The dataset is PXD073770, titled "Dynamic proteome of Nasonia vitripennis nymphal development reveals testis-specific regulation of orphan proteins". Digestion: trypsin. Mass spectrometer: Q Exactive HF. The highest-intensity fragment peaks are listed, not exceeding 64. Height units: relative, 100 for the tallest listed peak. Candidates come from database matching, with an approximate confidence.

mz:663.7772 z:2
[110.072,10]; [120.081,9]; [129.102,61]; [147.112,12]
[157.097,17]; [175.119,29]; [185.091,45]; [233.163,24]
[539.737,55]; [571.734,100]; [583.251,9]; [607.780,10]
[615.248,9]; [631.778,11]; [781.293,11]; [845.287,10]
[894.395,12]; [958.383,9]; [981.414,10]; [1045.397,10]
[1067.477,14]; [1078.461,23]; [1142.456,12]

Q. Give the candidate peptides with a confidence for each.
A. PSPSLM(ox)EM(ox)C(cam)SR (0.99)

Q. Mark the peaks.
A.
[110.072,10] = ?; [120.081,9] = ?; [129.102,61] = ?; [147.112,12] = ?
[157.097,17] = a2; [175.119,29] = y1; [185.091,45] = b2; [233.163,24] = ?
[539.737,55] = y9-CH4SO^2+; [571.734,100] = y9^2+; [583.251,9] = y10-CH4SO^2+; [607.780,10] = ?
[615.248,9] = y10^2+; [631.778,11] = prec-CH4SO^2+; [781.293,11] = y6-CH4SO; [845.287,10] = y6
[894.395,12] = ?; [958.383,9] = y7; [981.414,10] = y8-CH4SO; [1045.397,10] = y8
[1067.477,14] = ?; [1078.461,23] = y9-CH4SO; [1142.456,12] = y9

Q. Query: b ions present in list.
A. b2.

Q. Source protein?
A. Uncharacterized protein (A0A7M7TCT7), residues 2 to 12.